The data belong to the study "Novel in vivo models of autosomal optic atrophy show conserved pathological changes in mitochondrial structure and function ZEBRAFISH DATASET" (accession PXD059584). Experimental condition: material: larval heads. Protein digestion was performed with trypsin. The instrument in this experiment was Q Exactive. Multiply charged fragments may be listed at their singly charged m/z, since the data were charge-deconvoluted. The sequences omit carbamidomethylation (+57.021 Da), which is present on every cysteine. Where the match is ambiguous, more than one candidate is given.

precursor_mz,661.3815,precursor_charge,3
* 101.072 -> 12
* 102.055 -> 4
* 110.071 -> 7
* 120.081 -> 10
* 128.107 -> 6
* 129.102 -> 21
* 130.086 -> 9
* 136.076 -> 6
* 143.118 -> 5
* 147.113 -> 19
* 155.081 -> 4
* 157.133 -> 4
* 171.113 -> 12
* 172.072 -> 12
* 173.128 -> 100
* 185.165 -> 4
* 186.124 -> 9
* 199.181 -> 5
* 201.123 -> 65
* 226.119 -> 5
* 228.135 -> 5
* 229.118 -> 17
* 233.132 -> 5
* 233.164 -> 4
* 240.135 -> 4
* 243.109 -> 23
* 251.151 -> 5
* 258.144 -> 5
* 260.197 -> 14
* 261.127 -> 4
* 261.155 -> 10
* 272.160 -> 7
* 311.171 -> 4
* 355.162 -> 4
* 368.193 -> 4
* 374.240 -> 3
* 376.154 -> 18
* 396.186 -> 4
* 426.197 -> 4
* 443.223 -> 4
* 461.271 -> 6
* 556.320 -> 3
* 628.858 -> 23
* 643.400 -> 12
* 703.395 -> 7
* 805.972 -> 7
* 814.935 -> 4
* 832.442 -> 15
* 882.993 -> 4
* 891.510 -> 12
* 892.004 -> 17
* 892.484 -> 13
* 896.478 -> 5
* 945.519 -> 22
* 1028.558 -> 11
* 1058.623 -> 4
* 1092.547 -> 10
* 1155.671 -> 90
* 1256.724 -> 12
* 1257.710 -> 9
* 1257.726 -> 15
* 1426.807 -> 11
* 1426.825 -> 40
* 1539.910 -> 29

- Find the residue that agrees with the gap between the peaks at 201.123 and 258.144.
  Delta = 57.021; match: glycine (G) (residue mass 57.021).

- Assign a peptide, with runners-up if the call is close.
  TVGNALGITPTIIRGEELK 0.99

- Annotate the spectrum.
  102.055: Imm-E; 129.102: y1-H2O; 130.086: y1-NH3; 143.118: internal LG-CO; 147.113: y1; 171.113: internal LG; 172.072: internal GN; 173.128: a2; 201.123: b2; 240.135: b3-H2O; 243.109: internal GNA; 258.144: b3; 260.197: y2; 272.160: internal GIT; 355.162: b4-NH3; 426.197: b5-NH3; 443.223: b5; 628.858: y11^2; 805.972: y15^2; 882.993: y17-NH3^2; 891.510: y17^2; 892.004: y17^2 isotope; 1058.623: y9; 1155.671: y10; 1256.724: y11; 1257.726: y11 isotope; 1426.825: y13; 1539.910: y14